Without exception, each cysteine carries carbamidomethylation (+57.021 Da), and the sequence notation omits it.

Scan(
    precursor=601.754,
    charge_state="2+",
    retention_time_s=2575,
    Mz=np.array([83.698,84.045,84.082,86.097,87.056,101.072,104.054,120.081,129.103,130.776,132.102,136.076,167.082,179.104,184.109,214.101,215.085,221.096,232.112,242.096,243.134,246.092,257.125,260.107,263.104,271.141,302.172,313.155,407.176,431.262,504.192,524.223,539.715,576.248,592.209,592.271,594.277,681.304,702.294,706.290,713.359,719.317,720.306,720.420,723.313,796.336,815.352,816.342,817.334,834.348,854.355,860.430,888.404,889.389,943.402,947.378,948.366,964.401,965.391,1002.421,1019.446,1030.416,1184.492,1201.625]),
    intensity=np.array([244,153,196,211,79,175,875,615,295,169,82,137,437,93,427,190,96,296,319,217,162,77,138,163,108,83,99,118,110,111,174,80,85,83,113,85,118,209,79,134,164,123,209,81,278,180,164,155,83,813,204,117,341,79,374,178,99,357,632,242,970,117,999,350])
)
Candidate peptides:
  QMFDSKNMMA 99%
Mods: none
Neutral mass: 1201.493 Da
Order not fixed by the main ion series: Q1-M2, K6-M8, M9-A10
Fragment ions:
| m/z | ion |
|---|---|
| 84.05 | imm. Q-NH3 |
| 84.08 | imm. K-NH3 |
| 87.06 | imm. N |
| 101.07 | a1 |
| 104.05 | imm. M |
| 120.08 | imm. F |
| 221.10 | y2 |
| 232.11 | a2 |
| 242.10 | b2-H2O |
| 246.09 | int NM |
| 260.11 | b2 |
| 263.10 | int FD |
| 407.18 | b3 |
| 504.19 | b4-H2O |
| 592.21 | b5-NH3 |
| 594.28 | y5 |
| 681.30 | y6 |
| 719.32 | b6-H2O |
| 720.31 | b6-NH3 |
| 796.34 | y7 |
| 834.35 | b7-NH3 |
| 943.40 | y8 |
| 964.40 | b8-H2O |
| 965.39 | b8-NH3 |

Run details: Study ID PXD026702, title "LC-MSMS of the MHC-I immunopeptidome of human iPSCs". The sample material stems from Homo sapiens. The sample: strain: hiPSC22; material: cells; treatment: interferon gamma; dose: 40 ng/mL; time: 72 hours; extract: MHC class I immunoprecipitation (W6/32). The peptides under study were measured in the absence of a protease digestion step. The instrument was Q Exactive HF.